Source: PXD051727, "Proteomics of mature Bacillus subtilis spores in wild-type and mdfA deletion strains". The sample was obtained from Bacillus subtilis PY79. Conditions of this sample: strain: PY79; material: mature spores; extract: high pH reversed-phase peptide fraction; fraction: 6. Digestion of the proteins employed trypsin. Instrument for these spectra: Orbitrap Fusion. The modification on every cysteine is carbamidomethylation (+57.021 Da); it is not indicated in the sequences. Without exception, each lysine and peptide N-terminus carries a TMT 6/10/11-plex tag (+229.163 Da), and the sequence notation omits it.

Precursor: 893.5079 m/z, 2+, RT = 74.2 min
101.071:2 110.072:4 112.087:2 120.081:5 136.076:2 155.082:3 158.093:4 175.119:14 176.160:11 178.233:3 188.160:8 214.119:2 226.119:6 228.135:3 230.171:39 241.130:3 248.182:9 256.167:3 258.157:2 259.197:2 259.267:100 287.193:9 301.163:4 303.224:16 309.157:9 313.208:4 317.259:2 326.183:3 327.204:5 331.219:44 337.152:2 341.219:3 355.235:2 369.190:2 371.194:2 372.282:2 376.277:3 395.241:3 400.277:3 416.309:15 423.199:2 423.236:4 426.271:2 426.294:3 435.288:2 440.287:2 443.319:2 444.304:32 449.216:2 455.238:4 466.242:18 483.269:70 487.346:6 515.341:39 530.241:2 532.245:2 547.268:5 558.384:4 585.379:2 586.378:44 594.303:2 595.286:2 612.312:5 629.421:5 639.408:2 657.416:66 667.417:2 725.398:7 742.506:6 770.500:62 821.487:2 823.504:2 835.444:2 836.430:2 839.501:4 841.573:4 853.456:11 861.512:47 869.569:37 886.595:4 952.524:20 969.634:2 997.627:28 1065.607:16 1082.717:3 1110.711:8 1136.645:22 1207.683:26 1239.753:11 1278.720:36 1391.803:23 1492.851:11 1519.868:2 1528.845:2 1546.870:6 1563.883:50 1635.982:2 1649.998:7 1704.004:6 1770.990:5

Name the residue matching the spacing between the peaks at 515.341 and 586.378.
Observed 71.037, residue mass 71.037, matched to alanine (A).

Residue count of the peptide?
Residues: 15.

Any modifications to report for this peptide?
The answer is yes: oxidation on M14.

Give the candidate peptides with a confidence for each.
TIAAALVQIEPGAM[+15.9949]R
How sure: 99%
Not ruled out: none

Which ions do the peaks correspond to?
175.119	y1
547.268	y5
331.219	b1
444.304	b2
515.341	b3
586.378	b4
657.416	b5
770.500	b6
869.569	b7
997.627	b8
1110.711	b9
1239.753	b10
158.093	y1-NH3
258.157	y2-CH4SO
483.269	y5-CH4SO
530.241	y5-NH3
612.312	y6-CH4SO
725.398	y7-CH4SO
853.456	y8-CH4SO
952.524	y9-CH4SO
1065.607	y10-CH4SO
1136.645	y11-CH4SO
1207.683	y12-CH4SO
1278.720	y13-CH4SO
1391.803	y14-CH4SO
426.294	b2-H2O
639.408	b5-H2O
303.224	a1
416.309	a2
487.346	a3
558.384	a4
629.421	a5
742.506	a6
841.573	a7
969.634	a8
1082.717	a9
861.512	p-CH4SO(2+)
214.119	internal-AAA
226.119	internal-PGA
256.167	internal-IAA
327.204	internal-IAAA
341.219	internal-LVQ
355.235	internal-AALV
371.194	internal-QIE
101.071	Imm-Q
112.087	Imm-R-NH3
230.171	tag ion